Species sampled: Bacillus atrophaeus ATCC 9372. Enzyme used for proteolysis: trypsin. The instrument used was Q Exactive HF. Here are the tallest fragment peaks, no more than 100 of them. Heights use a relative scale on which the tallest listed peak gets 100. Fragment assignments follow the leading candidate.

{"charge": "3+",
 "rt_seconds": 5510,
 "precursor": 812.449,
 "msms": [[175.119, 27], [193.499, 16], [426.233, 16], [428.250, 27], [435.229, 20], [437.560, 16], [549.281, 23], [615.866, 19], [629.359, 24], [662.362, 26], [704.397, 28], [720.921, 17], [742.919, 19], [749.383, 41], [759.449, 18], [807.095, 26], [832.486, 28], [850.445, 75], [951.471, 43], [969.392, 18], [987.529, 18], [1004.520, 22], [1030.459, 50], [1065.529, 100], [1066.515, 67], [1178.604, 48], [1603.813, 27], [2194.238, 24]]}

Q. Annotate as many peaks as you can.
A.
m/z 175.119: y1 +R
m/z 435.229: y3 +PY
m/z 549.281: y4 +N
m/z 662.362: y5 +I
m/z 749.383: y6 +S
m/z 850.445: y7 +T
m/z 951.471: y8 +T
m/z 1065.529: y9 +N
m/z 1178.604: y10 +I
m/z 1603.813: y15
m/z 1004.520: y18++ +YLK
m/z 428.250: b4
m/z 704.397: b6 +YL
m/z 832.486: b7 +K
m/z 629.359: b12++
m/z 742.919: b14++ +IN
m/z 426.233: int. PGSAI

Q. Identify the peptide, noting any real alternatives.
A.
- KAIDYLKPGSAIINTTSINPYR | almost certain, 99%

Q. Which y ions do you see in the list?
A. y1, y3, y4, y5, y6, y7, y8, y9, y10, y15 and y18.

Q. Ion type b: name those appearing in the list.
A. b4, b6, b7, b12 and b14.

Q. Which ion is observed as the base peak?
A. The signal at m/z 1065.529 corresponds to y9, namely the last 9 residues (NTTSINPYR), charge 1+.

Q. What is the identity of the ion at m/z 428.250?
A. That's b4 at m/z 428.250, in other words the first 4 residues (KAID), charge 1+.